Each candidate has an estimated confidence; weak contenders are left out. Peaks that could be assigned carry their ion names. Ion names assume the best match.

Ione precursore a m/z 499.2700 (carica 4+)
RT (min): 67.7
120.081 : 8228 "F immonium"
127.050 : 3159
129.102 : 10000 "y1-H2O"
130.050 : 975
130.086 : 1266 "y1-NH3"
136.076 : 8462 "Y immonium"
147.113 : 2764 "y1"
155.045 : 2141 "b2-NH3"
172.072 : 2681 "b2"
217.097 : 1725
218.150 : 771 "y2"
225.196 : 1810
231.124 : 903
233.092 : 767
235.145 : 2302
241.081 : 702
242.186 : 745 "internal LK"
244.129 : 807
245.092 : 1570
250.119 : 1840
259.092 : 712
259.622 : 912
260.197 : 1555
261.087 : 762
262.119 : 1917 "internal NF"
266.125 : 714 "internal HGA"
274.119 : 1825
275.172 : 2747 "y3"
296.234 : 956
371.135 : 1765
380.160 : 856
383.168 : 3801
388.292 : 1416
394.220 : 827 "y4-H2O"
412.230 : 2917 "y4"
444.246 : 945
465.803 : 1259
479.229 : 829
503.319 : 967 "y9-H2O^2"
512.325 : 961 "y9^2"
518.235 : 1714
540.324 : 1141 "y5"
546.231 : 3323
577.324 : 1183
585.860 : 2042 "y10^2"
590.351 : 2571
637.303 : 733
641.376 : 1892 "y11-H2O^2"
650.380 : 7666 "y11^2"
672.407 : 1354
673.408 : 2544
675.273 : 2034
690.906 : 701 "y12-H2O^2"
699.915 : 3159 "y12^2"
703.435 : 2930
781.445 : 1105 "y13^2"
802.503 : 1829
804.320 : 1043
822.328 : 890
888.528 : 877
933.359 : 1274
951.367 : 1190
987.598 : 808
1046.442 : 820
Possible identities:
#1 GNFNYVEFTRILKHGAK (very high)
Mods: none; Formula: C92H140N26O24; Theoretical neutral mass: 1993.0534 Da; Mass error: -1.2 ppm; Source protein: Myosin regulatory light polypeptide 9 (MYL9, P24844); Observed mass: 1993.051 Da

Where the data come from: Sample organism: Homo sapiens. Experimental condition: clinical group: histologically normal; time: adult; material: gallbladder; extract: basic reversed-phase peptide fractionation; method: basic reversed-phase fractionation, LTQ Orbitrap Elite; fraction: 06. The proteins underwent trypsin digestion. Fragmentation was carried out by HCD.